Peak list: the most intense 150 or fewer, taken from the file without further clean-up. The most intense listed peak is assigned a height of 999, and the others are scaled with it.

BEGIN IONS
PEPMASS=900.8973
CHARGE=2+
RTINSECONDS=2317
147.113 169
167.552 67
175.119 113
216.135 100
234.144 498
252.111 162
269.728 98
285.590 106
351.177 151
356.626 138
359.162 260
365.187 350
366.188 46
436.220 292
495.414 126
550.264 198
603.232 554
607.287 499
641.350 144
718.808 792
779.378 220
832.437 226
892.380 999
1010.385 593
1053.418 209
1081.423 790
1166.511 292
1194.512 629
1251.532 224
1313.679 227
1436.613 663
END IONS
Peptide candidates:
- RSDEDMFEAIGNAMSK 0.99
Modifications: none; Elemental formula: C73H117N21O28S2; Calculated mass: 1799.7818 Da; Error: -1.0 ppm; Cleavages seen: 10 of 15; Source protein: Probable alpha,alpha-trehalose-phosphate synthase [UDP-forming] 7 (TPS7, Q9LMI0); Taxon: Arabidopsis thaliana; Neutral mass: 1799.780 Da; Stretches of unproven order: R1-D3, E4-D5, M6-E8
Matched peaks: y1 +K = 147.113 | y2 +S = 234.144 | y3 +M = 365.187 | y4 +A = 436.220 | y5 +N = 550.264 | y6 +G = 607.287 | b3 +RSD = 359.162 | b5 +ED = 603.232 | b8 +MFE = 1010.385 | b9 +A = 1081.423 | b10 +I = 1194.512 | b11 +G = 1251.532 | b13 +NA = 1436.613 | b13++ = 718.808 | y2-H2O = 216.135 | a10 = 1166.511 | precursor-NH3++ = 892.380 | y3 M+1 = 366.188

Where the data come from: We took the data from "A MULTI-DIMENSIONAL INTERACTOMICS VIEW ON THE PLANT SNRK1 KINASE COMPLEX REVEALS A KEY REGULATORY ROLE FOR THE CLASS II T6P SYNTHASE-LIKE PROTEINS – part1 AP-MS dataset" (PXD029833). organism=Arabidopsis thaliana. The protein sample was treated with trypsin for digestion.